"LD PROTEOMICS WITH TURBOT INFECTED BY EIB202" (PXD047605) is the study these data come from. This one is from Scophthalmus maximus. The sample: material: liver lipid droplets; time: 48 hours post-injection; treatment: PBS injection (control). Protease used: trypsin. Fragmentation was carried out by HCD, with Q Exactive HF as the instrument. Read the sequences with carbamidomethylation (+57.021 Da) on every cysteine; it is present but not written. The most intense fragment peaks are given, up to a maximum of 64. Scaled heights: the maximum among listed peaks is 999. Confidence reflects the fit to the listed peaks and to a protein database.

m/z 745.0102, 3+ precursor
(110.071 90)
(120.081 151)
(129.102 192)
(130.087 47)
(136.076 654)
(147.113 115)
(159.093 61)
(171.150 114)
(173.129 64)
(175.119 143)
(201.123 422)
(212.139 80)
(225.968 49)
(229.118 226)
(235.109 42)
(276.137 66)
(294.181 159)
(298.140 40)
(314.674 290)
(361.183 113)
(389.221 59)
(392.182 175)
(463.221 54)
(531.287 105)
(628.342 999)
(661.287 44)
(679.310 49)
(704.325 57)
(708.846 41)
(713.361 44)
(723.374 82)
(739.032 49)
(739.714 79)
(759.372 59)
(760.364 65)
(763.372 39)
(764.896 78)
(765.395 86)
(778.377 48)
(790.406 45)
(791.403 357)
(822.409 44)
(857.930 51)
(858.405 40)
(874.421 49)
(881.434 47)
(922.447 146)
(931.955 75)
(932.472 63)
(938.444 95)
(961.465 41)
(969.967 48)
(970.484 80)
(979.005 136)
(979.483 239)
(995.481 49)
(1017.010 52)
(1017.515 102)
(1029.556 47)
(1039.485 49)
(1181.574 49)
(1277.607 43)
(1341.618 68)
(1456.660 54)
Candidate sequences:
* DLYANTVMSGGTTMYPGIADR (99%)
Chemical formula: C95H149N25O33S2
Error: -4.6 ppm
Cleavages seen: 11 of 20
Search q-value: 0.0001
Precursor neutral mass: 2232.009 Da
Peak identities: 136.076 (imm(Y)), 175.119 (y1), 201.123 (a2), 229.118 (b2), 235.109 (internal-YA), 314.674 (y6(2+)), 361.183 (y3), 392.182 (b3), 463.221 (b4), 531.287 (y5), 628.342 (y6), 661.287 (b6-17), 759.372 (b7-18), 791.403 (y7), 922.447 (y8), 1181.574 (y11), 1456.660 (y14)